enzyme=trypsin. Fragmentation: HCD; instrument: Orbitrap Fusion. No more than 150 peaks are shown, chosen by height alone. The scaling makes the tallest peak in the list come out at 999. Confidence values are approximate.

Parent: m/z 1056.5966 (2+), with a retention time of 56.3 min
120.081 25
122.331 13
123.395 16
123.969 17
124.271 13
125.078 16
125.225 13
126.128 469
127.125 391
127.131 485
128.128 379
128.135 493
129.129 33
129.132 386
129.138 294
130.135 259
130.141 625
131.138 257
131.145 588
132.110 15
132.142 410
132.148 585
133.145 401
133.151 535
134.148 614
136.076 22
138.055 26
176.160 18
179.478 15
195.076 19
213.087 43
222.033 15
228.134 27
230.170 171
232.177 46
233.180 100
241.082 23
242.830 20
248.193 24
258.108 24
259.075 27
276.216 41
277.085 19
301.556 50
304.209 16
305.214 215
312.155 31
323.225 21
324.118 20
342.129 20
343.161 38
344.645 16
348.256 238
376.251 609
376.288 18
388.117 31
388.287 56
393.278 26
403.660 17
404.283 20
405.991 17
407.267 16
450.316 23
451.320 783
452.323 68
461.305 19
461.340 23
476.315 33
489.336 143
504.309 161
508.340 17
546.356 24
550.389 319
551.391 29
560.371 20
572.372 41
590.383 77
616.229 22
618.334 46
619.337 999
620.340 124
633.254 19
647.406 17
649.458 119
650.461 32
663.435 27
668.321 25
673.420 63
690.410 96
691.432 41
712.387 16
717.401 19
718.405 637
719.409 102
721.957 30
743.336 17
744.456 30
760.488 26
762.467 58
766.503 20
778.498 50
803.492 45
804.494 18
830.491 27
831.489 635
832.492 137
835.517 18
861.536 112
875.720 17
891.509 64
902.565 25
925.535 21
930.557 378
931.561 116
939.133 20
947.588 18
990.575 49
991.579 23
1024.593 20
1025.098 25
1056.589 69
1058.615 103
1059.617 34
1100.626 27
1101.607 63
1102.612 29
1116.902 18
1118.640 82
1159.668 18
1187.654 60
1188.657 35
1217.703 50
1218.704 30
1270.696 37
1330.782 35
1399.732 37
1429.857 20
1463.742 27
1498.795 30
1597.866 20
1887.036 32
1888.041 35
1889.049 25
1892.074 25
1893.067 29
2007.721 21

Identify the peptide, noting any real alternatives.
[+304.2071]-AQDVLVQEM[+15.9949]EVVK[+304.2071] (high)

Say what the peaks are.
619.34 b3, 451.32 y1, 718.41 b4, 831.49 b5, 130.14 reporter ion, 134.15 reporter ion, 376.25 b1, 131.15 reporter ion, 132.15 reporter ion, 133.15 reporter ion, 128.14 reporter ion, 127.13 reporter ion, 126.13 reporter ion, 132.14 reporter ion, 133.15 reporter ion, 127.13 reporter ion, 129.13 reporter ion, 128.13 reporter ion, 930.56 b6, 550.39 y2, 129.14 reporter ion, 130.14 reporter ion, 131.14 reporter ion, 348.26 a1, 305.21 intact tag, 504.31 b2, 832.49 b5 13C, 620.34 b3 13C, 649.46 y3, 931.56 b6 13C, 861.54 y5-CH4SO, 1058.62 b7, 719.41 b4 13C, 690.41 a4, 1118.64 y7-CH4SO, 1056.59 p²⁺, 452.32 y1 13C, 1187.65 b8, 1217.70 y8-CH4SO, 778.50 y4, 990.58 y6-CH4SO, 803.49 a5, 343.16 internal QDV, 1399.73 b10-CH4SO, 1270.70 b9-CH4SO, 1188.66 b8 13C, 1330.78 y9-CH4SO, 1059.62 b7 13C, 476.32 a2, 129.13 reporter ion, 650.46 y3 13C, 1218.70 y8-CH4SO 13C, 551.39 y2 13C, 1463.74 b10, 228.13 internal VQ, 259.08 internal EM[+15.9949]-H2O, 760.49 y4-H2O, 902.57 a6, 1025.10 p-CH4SO²⁺ 13C, 258.11 internal QE, 991.58 y6-CH4SO 13C, 925.54 y5, 1597.87 b12-CH4SO, 1024.59 p-CH4SO²⁺, 1429.86 y10-CH4SO, 277.09 internal EM[+15.9949], 1159.67 a8, 804.49 a5 13C

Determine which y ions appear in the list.
y1, y2, y3, y4 and y5.

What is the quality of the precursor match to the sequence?
The deviation from the calculated m/z of 1056.5969 is -0.3 ppm.